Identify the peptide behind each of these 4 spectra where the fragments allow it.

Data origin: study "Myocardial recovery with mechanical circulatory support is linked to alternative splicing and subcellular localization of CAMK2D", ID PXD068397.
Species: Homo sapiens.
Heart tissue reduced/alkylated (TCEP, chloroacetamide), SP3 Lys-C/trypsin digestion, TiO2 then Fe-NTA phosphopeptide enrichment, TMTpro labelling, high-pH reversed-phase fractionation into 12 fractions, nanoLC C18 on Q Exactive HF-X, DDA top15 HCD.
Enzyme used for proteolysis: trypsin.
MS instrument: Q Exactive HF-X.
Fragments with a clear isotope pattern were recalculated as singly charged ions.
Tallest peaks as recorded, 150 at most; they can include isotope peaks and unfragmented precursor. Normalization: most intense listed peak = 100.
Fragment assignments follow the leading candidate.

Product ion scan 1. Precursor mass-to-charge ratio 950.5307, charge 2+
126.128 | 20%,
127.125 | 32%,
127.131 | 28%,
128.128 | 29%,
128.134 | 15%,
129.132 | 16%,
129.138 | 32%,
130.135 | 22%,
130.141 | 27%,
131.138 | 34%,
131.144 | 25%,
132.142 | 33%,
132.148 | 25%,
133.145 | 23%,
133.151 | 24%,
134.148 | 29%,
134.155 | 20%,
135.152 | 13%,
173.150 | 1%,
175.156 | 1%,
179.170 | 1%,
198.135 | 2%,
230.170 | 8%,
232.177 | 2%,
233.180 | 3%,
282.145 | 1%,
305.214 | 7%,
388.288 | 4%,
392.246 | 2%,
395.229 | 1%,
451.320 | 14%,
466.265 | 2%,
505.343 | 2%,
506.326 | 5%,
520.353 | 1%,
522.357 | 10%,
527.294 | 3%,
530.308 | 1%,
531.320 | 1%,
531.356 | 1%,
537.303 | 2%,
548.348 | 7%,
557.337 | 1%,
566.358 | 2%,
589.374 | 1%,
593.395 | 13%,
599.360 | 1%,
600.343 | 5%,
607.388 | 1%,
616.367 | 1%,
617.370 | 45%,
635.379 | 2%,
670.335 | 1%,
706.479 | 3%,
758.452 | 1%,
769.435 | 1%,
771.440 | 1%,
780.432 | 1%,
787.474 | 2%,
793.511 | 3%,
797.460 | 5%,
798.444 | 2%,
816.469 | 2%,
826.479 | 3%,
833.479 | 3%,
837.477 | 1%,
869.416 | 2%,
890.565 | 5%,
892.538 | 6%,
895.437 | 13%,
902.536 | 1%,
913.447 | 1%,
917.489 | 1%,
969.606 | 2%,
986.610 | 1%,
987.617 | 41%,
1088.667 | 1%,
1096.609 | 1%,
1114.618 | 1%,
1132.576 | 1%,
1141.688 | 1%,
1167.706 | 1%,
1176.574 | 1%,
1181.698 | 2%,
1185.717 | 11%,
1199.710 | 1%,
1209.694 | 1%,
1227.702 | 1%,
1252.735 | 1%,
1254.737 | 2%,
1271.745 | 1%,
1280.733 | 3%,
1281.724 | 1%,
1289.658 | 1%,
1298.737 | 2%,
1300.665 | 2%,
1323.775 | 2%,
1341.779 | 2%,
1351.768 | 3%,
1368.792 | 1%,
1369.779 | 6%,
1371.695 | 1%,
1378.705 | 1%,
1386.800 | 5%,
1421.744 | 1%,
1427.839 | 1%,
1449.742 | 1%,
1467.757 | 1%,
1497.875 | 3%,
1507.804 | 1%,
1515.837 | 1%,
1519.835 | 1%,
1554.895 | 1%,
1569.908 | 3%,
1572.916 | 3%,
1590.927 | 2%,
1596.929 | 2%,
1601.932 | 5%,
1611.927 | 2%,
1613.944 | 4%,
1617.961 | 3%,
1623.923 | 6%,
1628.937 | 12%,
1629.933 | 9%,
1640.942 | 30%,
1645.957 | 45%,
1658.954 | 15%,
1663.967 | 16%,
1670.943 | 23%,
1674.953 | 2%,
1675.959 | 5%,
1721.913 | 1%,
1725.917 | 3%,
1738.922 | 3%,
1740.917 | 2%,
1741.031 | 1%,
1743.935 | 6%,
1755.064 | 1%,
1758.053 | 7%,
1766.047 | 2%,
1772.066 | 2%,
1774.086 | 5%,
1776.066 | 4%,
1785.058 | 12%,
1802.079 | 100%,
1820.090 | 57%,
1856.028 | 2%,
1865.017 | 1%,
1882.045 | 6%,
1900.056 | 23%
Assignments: b3-H3PO4 617.370 | y7 987.617 | reporter 131.138 | reporter 132.142 | reporter 129.138 | reporter 127.125 | reporter 128.128 | reporter 134.148 | reporter 127.131 | reporter 130.141 | reporter 131.144 | reporter 132.148 | reporter 133.151 | precursor 1900.056 | reporter 133.145 | reporter 130.135 | reporter 126.128 | reporter 134.155 | reporter 129.132 | reporter 128.134 | y1 451.320 | reporter 135.152 | y3 593.395 | b5-H2O 895.437 | y9 1185.717 | y2 522.357 | b2 548.348 | tag ion 305.214 | y6 890.565 | y4 706.479 | b11-H3PO4 1351.768 | y5 793.511 | b10-H3PO4 1280.733 | y7-H2O 969.606 | b1 392.246 | y10-H3PO4 1254.737 | int PPSIA 466.265 | int PPSIAA 537.303 | b11 1449.742 | b9-H3PO4 1209.694 | b10 1378.705 | b5 913.447 | y9-H2O 1167.706 | y8 1088.667 | int PPSI 395.229 | b2-NH3 531.320 | b8-H3PO4 1096.609 | a2 520.353 | b8-H2O 1176.574 | b9-H2O 1289.658 | int PPS 282.145 | a11 1421.744
Proposed peptide: (+304.21)-SRS(+79.97)PTPPSIAAK(+304.21) (99%)
Backbone bonds with an ion: 11 of 11

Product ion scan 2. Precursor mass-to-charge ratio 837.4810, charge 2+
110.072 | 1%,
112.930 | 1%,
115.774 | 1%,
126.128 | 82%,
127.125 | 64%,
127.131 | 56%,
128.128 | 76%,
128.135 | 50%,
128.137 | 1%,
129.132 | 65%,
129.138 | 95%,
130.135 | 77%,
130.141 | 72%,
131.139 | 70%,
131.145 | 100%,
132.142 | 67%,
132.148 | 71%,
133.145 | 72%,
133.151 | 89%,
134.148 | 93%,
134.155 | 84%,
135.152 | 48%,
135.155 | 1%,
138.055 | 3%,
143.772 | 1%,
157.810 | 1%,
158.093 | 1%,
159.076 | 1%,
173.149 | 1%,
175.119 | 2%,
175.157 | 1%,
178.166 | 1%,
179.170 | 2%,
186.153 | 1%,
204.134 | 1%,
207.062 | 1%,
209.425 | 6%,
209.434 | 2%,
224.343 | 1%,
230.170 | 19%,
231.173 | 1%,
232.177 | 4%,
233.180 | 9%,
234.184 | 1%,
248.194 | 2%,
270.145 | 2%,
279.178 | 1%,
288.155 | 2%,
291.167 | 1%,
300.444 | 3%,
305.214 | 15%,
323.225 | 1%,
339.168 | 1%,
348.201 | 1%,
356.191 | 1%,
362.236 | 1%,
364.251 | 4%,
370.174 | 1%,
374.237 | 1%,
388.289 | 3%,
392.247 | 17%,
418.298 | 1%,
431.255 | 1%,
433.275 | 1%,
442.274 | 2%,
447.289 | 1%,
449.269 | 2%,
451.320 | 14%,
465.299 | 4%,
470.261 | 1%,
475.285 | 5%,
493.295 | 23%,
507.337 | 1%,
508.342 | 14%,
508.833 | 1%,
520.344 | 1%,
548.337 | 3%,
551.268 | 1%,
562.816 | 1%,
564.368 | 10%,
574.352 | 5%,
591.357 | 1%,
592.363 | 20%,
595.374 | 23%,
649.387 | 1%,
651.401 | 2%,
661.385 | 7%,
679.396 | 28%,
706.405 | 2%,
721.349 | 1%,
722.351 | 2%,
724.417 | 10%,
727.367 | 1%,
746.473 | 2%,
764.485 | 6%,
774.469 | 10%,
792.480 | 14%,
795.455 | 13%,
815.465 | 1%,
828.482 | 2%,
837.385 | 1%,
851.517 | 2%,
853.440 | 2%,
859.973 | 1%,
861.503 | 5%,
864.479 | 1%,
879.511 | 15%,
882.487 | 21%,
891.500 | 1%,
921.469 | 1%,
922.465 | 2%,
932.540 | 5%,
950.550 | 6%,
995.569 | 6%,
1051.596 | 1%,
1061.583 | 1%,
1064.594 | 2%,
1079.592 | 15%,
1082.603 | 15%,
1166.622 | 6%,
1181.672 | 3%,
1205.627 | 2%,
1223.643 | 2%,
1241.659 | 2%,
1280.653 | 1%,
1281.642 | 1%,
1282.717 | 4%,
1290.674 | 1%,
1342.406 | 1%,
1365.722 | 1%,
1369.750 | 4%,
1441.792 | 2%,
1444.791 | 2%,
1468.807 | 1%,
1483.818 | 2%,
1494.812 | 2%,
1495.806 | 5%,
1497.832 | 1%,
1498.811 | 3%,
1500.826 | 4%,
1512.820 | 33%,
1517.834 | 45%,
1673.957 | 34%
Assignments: reporter 131.145 | reporter 129.138 | reporter 134.148 | reporter 133.151 | reporter 134.155 | reporter 126.128 | reporter 130.135 | reporter 128.128 | reporter 130.141 | reporter 133.145 | reporter 132.148 | reporter 131.139 | reporter 132.142 | reporter 129.132 | reporter 127.125 | reporter 127.131 | reporter 128.135 | reporter 135.152 | precursor 1673.957 | b4 679.396 | b2 493.295 | y3 595.374 | y6 882.487 | b3 592.363 | b1 392.247 | b8 1079.592 | y8 1082.603 | tag ion 305.214 | b6 879.511 | y1 451.320 | y2 508.342 | b5 792.480 | y5 795.455 | b5-H2O 774.469 | y4 724.417 | a3 564.368 | b4-H2O 661.385 | a5 764.485 | y7 995.569 | b9 1166.622 | b7 950.550 | b6-H2O 861.503 | b2-H2O 475.285 | b7-H2O 932.540 | b3-H2O 574.352 | a2 465.299 | a1 364.251 | y10 1282.717 | y9 1181.672 | a4 651.401 | b10 1223.643 | y4-H2O 706.405 | a6 851.517 | int TVS-H2O 270.145 | precursor-H2O++ 828.482 | b10-H2O 1205.627 | int TVS 288.155 | y8-H2O 1064.594 | a8 1051.596 | int SA 159.076 | y6-H2O 864.479 | b8-H2O 1061.583 | reporter 135.155 | reporter 128.137
Proposed peptide: (+304.21)-STVSLSAESGK(+304.21) (99%)
Backbone bonds with an ion: 10 of 10

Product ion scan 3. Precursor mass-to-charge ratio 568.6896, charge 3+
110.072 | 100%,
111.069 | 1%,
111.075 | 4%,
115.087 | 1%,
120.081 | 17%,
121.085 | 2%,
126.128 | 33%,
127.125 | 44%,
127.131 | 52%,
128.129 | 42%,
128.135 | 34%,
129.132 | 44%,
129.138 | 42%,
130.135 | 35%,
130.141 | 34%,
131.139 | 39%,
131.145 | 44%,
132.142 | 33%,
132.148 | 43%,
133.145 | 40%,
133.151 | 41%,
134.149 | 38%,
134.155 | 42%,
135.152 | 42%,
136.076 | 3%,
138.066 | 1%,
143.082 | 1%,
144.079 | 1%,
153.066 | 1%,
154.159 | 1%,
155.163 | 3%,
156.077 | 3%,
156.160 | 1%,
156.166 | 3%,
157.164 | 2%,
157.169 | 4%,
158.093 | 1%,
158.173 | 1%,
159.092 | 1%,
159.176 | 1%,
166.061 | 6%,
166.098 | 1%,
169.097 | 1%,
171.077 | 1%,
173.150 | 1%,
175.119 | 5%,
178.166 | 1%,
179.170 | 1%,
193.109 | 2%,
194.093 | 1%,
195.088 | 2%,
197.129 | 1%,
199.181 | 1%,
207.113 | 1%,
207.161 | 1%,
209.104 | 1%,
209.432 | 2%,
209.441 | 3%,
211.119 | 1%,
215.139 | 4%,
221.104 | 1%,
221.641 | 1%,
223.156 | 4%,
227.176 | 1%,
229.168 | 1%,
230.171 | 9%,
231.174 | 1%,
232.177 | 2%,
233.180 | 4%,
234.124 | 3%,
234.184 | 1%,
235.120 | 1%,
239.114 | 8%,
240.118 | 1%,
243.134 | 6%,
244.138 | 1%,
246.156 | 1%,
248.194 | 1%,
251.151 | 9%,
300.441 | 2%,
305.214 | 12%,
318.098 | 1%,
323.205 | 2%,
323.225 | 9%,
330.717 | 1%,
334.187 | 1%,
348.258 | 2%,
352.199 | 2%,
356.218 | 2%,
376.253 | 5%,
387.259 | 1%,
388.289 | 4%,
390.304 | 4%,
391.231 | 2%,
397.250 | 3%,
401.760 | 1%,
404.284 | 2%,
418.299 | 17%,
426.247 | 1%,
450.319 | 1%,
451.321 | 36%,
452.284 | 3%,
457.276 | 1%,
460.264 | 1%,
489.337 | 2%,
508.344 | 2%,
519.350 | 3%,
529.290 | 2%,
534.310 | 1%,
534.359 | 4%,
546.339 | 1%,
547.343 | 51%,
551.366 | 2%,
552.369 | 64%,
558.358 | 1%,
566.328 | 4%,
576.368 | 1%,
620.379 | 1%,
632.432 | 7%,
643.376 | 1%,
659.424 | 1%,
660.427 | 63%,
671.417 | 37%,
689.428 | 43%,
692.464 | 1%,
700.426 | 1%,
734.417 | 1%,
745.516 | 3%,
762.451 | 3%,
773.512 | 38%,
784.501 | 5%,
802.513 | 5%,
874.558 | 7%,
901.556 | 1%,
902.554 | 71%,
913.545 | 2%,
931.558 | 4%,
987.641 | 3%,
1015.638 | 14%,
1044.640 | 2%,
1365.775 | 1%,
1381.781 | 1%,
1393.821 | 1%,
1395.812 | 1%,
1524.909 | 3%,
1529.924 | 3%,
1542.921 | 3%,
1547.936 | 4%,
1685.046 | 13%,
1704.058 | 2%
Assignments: imm. H 110.072 | b5 902.554 | y2 552.369 | b3 660.427 | reporter 127.131 | b2 547.343 | reporter 129.132 | reporter 131.145 | reporter 127.125 | y3 689.428 | reporter 132.148 | reporter 129.138 | reporter 134.155 | reporter 135.152 | reporter 128.129 | reporter 133.151 | reporter 133.145 | reporter 131.139 | reporter 134.149 | b4 773.512 | y3-H2O 671.417 | y1 451.321 | reporter 130.135 | reporter 130.141 | reporter 128.135 | reporter 132.142 | reporter 126.128 | b1 418.299 | b6 1015.638 | tag ion 305.214 | int IH 251.151 | int HT 239.114 | a5 874.558 | a3 632.432 | int EI 243.134 | y4-H2O 784.501 | y4 802.513 | y2-H2O 534.359 | a1 390.304 | imm. H iso1 111.075 | y5 931.558 | int EI-CO 215.139 | int IH-CO 223.156 | a4 745.516 | a6 987.641 | a2 519.350 | y6 1044.640 | precursor 1704.058 | y5-H2O 913.545 | int EIL 356.218 | int IHT 352.199 | y4++ 401.760 | int IL 227.176 | int EI iso1 244.138 | y5-H2O++ 457.276 | int IHT-H2O 334.187 | int HT-H2O 221.104 | int HT-CO 211.119 | int IL-CO 199.181 | int HT iso1 240.118
Proposed peptide: (+304.21)-LEILQ(+0.98)IHTK(+304.21) (99%)
Backbone bonds with an ion: 8 of 8

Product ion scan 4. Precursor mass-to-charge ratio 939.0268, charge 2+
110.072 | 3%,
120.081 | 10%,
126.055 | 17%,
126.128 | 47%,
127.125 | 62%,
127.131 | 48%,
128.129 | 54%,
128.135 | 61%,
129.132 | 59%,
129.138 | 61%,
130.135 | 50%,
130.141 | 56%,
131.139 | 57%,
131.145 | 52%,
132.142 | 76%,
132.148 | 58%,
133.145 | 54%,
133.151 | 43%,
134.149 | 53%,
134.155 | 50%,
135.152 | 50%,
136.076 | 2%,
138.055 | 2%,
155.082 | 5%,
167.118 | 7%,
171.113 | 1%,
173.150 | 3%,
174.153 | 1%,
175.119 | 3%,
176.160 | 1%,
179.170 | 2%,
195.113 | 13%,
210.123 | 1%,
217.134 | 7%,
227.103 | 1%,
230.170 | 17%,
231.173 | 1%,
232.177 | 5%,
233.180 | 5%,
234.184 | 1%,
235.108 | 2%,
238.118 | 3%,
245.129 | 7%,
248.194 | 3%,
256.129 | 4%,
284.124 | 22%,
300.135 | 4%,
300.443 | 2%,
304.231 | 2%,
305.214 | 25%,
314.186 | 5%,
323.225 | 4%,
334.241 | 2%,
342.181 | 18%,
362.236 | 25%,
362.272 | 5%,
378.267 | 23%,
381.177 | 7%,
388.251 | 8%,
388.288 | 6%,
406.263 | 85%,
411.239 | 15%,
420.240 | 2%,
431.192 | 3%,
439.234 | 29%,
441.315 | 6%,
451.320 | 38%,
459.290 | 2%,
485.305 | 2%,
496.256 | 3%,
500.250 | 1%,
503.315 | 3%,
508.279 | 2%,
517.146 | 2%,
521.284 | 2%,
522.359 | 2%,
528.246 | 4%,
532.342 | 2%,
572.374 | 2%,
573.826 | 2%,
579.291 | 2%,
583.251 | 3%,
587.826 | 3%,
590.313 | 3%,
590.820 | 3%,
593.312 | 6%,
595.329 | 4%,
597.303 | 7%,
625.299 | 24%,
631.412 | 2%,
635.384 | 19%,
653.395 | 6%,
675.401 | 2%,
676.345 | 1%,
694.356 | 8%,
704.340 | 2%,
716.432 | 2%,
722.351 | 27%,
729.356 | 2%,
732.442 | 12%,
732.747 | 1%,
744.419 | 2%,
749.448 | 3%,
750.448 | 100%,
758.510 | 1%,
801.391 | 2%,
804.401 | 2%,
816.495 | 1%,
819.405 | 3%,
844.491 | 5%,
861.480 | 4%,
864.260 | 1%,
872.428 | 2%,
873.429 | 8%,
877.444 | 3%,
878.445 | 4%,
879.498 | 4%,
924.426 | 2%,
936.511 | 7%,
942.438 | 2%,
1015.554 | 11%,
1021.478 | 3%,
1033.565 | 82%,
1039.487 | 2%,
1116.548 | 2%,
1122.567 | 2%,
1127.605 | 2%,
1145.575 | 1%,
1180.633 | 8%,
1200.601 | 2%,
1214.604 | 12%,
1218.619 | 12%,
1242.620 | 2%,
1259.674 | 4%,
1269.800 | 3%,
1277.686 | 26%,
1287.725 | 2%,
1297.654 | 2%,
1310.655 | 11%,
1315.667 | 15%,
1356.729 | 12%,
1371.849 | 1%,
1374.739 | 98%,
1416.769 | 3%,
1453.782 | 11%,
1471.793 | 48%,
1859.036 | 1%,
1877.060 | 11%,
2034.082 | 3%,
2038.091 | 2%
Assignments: y3 750.448 | y9 1374.739 | b1 406.263 | y6 1033.565 | reporter 132.142 | reporter 127.125 | reporter 128.135 | reporter 129.138 | reporter 129.132 | reporter 132.148 | reporter 131.139 | reporter 130.141 | reporter 128.129 | reporter 133.145 | reporter 134.149 | reporter 131.145 | reporter 134.155 | reporter 135.152 | reporter 130.135 | y10 1471.793 | reporter 127.131 | reporter 126.128 | reporter 133.151 | y1 451.320 | int PPPF 439.234 | y8 1277.686 | tag ion 305.214 | int PPFPGE 625.299 | a1 378.267 | int PGE 284.124 | y2-H2O 635.384 | int PPF 342.181 | int PP 195.113 | y3-H2O 732.442 | y9-H2O 1356.729 | y6-H2O 1015.554 | y10-H2O 1453.782 | imm. F 120.081 | y7 1180.633 | int PP-CO 167.118 | int PF-CO 217.134 | y5 936.511 | int PF 245.129 | int PGEP 381.177 | int PPPFPG 593.312 | y2 653.395 | int PG 155.082 | b5 844.491 | int PFPGE 528.246 | y8-H2O 1259.674 | int PW(+15.99) 300.135 | y4-H2O 861.480 | y4 879.498 | int PPFPG 496.256 | int FPGE 431.192 | int PGEPW(+15.99) 583.251 | b2 503.315 | b2-H2O 485.305 | y6-H2O++ 508.279 | a3 572.374 | b8 1127.605 | a5 816.495 | int EP 227.103
Proposed peptide: (+304.21)-TPPPFPGEPW(+15.99)K(+304.21) (75%); something else (25%)